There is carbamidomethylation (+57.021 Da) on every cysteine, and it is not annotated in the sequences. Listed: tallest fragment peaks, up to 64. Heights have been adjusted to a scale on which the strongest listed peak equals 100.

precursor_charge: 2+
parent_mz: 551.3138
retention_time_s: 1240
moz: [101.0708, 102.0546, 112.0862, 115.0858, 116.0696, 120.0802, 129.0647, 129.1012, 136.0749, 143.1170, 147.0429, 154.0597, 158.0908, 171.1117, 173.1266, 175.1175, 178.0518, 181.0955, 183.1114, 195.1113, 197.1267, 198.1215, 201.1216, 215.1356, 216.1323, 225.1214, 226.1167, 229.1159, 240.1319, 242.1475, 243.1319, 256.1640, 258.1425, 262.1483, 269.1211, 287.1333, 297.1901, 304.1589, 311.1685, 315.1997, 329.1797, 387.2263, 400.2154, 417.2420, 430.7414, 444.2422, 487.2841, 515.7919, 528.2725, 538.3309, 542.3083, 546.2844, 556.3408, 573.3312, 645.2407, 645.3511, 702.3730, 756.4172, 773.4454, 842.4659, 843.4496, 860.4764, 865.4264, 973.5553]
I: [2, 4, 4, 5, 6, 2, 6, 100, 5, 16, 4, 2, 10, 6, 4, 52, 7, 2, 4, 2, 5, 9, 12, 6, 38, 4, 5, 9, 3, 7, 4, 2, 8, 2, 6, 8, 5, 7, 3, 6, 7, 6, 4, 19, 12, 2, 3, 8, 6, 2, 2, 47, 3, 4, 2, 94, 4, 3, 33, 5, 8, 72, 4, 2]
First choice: AGISKVEIER, probability 99%
Modifications: none
Theoretical neutral mass: 1100.6190 Da
Precursor mass error: -5.4 ppm
Explained intensity: 77%
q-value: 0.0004
From protein: Small ribosomal subunit protein uS3 (rpsC, Q9L0D4)
Protein positions: 49-58
Precursor neutral mass: 1100.613 Da
Residues whose order the peaks leave open: none
Peaks accounted for:
y1 175.1175
y2 304.1589
y3 417.2420
y4 546.2844
y5 645.3511
y6 773.4454
y6++ 387.2263
y7 860.4764
y7++ 430.7414
y8 973.5553
y8++ 487.2841
y9++ 515.7919
b2 129.0647
b3 242.1475
b4 329.1797
b6 556.3408
y1-NH3 158.0908
y2-NH3 287.1333
y3-NH3 400.2154
y4-H2O 528.2725
y6-NH3 756.4172
y7-H2O 842.4659
y7-NH3 843.4496
b4-H2O 311.1685
b6-H2O 538.3309
a2 101.0708
precursor-H2O++ 542.3083
int GI-CO 143.1170
int GI 171.1117
int IS-CO 173.1266
int IS-H2O 183.1114
int SK-H2O 198.1215
int IS 201.1216
int EI-CO 215.1356
int SK 216.1323
int EI-H2O 225.1214
int VE 229.1159
int GIS-H2O 240.1319
int EI 243.1319
int GIS 258.1425
int SKV-H2O 297.1901
int SKV 315.1997
int SKVE 444.2422
E immonium 102.0546
R-NH3 immonium 112.0862

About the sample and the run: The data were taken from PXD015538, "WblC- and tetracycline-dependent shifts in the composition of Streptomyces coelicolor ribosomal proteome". The biological source of the sample is Streptomyces coelicolor A3(2). The sample: strain: A3(2); material: 70S ribosome fraction; genotype: wblC deletion mutant; treatment: tetracycline; dose: 0.25 µg/ml; time: 2 h. Digested with trypsin. Fragmentation: HCD; instrument: Q Exactive.